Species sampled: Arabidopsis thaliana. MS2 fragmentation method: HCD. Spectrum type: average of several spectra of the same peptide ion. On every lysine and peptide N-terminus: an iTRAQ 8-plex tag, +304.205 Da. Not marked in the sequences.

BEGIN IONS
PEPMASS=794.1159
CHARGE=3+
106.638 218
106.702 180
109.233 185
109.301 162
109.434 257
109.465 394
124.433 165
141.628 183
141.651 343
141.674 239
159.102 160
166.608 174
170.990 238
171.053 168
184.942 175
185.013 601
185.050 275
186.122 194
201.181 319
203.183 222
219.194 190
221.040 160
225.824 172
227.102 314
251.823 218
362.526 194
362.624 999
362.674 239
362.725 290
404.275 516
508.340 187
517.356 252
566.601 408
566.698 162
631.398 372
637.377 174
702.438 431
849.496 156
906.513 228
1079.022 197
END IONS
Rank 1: VINAFGPEVIGENVEGK (confidence 0.99)
Modifications: only the fixed ones; Chemical formula: C93[13C]14H174N26[15N]2O32; Theoretical neutral mass: 2379.3259 Da; Matched intensity: 22%; From protein: PsbP domain-containing protein 4, chloroplastic (PPD4, O49292); Residues: 180-196; Order not fixed by the main ion series: P7-V14, G16-K17
What each peak is:
- y2, 508.340
- y3, 637.377
- b1, 404.275
- b2, 517.356
- b3, 631.398
- b4, 702.438
- b5, 849.496
- b6, 906.513